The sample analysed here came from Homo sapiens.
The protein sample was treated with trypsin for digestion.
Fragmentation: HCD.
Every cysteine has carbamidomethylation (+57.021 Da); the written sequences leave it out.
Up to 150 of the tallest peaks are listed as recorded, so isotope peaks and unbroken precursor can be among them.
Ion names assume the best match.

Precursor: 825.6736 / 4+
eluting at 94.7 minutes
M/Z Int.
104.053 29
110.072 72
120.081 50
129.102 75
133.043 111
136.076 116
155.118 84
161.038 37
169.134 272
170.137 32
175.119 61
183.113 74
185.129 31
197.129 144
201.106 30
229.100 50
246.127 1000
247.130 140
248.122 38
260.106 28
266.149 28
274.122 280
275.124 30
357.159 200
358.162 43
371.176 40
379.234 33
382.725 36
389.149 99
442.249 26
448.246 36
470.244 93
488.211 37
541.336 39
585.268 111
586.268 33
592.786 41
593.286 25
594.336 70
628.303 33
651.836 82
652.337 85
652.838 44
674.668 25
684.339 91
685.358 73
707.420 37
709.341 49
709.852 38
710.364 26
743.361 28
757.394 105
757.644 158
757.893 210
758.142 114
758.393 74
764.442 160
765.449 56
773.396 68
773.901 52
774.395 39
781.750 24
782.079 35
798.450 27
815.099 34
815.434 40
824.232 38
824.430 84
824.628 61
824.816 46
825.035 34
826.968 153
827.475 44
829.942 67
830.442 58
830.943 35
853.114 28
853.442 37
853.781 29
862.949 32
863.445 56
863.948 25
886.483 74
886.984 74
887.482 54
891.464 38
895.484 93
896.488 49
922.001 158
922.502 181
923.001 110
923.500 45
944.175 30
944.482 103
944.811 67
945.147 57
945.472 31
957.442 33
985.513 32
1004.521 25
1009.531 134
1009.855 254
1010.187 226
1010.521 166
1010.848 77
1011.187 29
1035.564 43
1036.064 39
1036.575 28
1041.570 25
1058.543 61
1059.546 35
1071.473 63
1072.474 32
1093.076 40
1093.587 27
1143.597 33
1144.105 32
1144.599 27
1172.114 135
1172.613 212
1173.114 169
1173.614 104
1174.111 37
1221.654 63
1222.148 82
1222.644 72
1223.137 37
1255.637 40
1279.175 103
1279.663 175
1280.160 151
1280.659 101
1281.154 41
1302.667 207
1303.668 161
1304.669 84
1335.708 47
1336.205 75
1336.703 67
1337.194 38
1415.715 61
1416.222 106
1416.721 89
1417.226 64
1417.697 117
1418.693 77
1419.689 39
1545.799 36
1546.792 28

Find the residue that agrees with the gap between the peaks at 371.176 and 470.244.
Observed 99.068, residue mass 99.068, matched to valine (V).

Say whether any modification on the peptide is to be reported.
None.

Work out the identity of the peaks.
| m/z | ion |
|---|---|
| 104.053 | imm M |
| 120.081 | imm F |
| 133.043 | a1 |
| 136.076 | imm Y |
| 169.134 | int. PV-CO |
| 170.137 | int. PV-CO M+1 |
| 175.119 | y1 |
| 185.129 | int. IA |
| 197.129 | int. PV |
| 246.127 | a2 |
| 247.130 | a2 M+1 |
| 260.106 | int. VC |
| 274.122 | b2 |
| 275.124 | b2 M+1 |
| 357.159 | int. PVC |
| 358.162 | int. PVC M+1 |
| 371.176 | b3 |
| 382.725 | y6++ |
| 389.149 | int. CID |
| 442.249 | a4 |
| 448.246 | y7++ |
| 470.244 | b4 |
| 585.268 | int. PVCID |
| 586.268 | int. PVCID M+1 |
| 594.336 | y4 |
| 651.836 | y10++ |
| 652.337 | y10++ M+1 |
| 652.838 | y10++ M+2 |
| 684.339 | int. PVCIDV |
| 707.420 | y5 |
| 709.341 | int. PFYMGL |
| 743.361 | b6 |
| 757.394 | y26++++ |
| 757.644 | y26++++ M+1 |
| 757.893 | y26++++ M+2 |
| 758.142 | y26++++ M+3 |
| 764.442 | y6 |
| 765.449 | y6 M+1 |
| 773.396 | y12++ |
| 773.901 | y12++ M+1 |
| 781.750 | y20+++ |
| 782.079 | y20+++ M+1 |
| 829.942 | y13++ |
| 830.442 | y13++ M+1 |
| 830.943 | y13++ M+2 |
| 853.114 | y22+++ |
| 853.442 | y22+++ M+1 |
| 853.781 | y22+++ M+2 |
| 886.483 | y14++ |
| 886.984 | y14++ M+1 |
| 887.482 | y14++ M+2 |
| 895.484 | y7 |
| 896.488 | y7 M+1 |
| 922.001 | y15++ |
| 922.502 | y15++ M+1 |
| 923.001 | y15++ M+2 |
| 923.500 | y15++ M+3 |
| 1009.531 | y26+++ |
| 1035.564 | y17++ |
| 1036.064 | y17++ M+1 |
| 1036.575 | y17++ M+2 |
| 1058.543 | y8 |
| 1059.546 | y8 M+1 |
| 1093.076 | y18++ |
| 1093.587 | y18++ M+1 |
| 1143.597 | y19++ |
| 1144.105 | y19++ M+1 |
| 1144.599 | y19++ M+2 |
| 1172.114 | y20++ |
| 1172.613 | y20++ M+1 |
| 1173.114 | y20++ M+2 |
| 1173.614 | y20++ M+3 |
| 1221.654 | y21++ |
| 1222.148 | y21++ M+1 |
| 1222.644 | y21++ M+2 |
| 1223.137 | y21++ M+3 |
| 1279.175 | y22++ |
| 1302.667 | y10 |
| 1303.668 | y10 M+1 |
| 1304.669 | y10 M+2 |
| 1335.708 | y23++ |
| 1336.205 | y23++ M+1 |
| 1336.703 | y23++ M+2 |
| 1337.194 | y23++ M+3 |
| 1415.715 | y24++ |
| 1416.222 | y24++ M+1 |
| 1416.721 | y24++ M+2 |
| 1417.226 | y24++ M+3 |
| 1417.697 | y11 |
| 1418.693 | y11 M+1 |
| 1419.689 | y11 M+2 |
| 1545.799 | y12 |
| 1546.792 | y12 M+1 |

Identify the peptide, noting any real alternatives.
CLPVCIDVGTDNIALLKDPFYMGLYQKR, probability 99%